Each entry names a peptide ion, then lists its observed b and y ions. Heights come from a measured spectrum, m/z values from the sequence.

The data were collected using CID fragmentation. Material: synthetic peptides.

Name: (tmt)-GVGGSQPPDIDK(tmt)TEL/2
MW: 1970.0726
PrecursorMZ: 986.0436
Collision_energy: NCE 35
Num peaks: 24
287.192 4 b1
386.260 11 b2
443.282 8 b3
500.303 9 b4
587.335 23 b5
628.850 3 y9^2+
715.394 100 b6
719.450 74 y4
805.451 22 b12^2+
812.446 5 b7
834.477 22 y5
842.951 7 y14^2+
855.975 4 b13^2+
909.499 7 b8
947.561 50 y6
1024.526 45 b9
1062.588 5 y7
1137.610 4 b10
1159.641 8 y8
1252.637 32 b11
1256.694 62 y9
1471.784 1 y11
1528.806 1 y12
1585.827 3 y13

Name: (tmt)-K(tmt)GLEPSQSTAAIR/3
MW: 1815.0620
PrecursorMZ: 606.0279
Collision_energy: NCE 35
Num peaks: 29
175.119 3 y1
288.203 1 y2
294.218 3 b1^2+
322.728 8 b2^2+
359.240 1 y3
379.270 20 b3^2+
430.277 42 y4
443.792 100 b4^2+
465.754 10 y9^2+
492.318 8 b5^2+
531.325 5 y5
535.834 11 b6^2+
586.817 11 y11^2+
587.428 27 b1
599.863 33 b7^2+
618.357 8 y6
643.379 8 b8^2+
644.450 2 b2
693.903 8 b9^2+
729.422 31 b10^2+
746.416 9 y7
757.534 6 b3
764.940 51 b11^2+
821.482 15 b12^2+
833.448 8 y8
886.576 15 b4
930.500 50 y9
1059.543 5 y10
1229.648 1 y12

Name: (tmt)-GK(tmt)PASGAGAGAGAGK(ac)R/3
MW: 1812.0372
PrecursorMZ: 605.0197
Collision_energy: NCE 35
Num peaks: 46
175.119 3 y1
287.192 2 b1
301.174 2 y6^2+
322.728 16 b2^2+
329.685 1 y7^2+
345.224 3 y2
365.204 2 y8^2+
371.255 2 b3^2+
402.246 8 y3
406.773 17 b4^2+
429.233 2 y10^2+
450.289 23 b5^2+
457.744 2 y11^2+
473.283 8 y4
478.800 25 b6^2+
501.260 11 y12^2+
514.319 29 b7^2+
530.305 24 y5
536.778 3 y13^2+
542.829 48 b8^2+
578.348 100 b9^2+
585.305 15 y14^2+
601.342 2 y6
606.859 6 b10^2+
642.377 31 b11^2+
644.450 5 b2
658.363 26 y7
670.888 17 b12^2+
706.407 18 b13^2+
729.400 11 y8
734.917 21 b14^2+
741.502 3 b3
763.934 9 y15^2+
786.422 26 y9
812.539 4 b4
819.970 26 b15^2+
857.459 6 y10
899.571 2 b5
914.480 9 y11
956.593 2 b6
1001.512 7 y12
1027.630 1 b7
1072.549 2 y13
1084.651 1 b8
1155.689 1 b9
1169.602 15 y14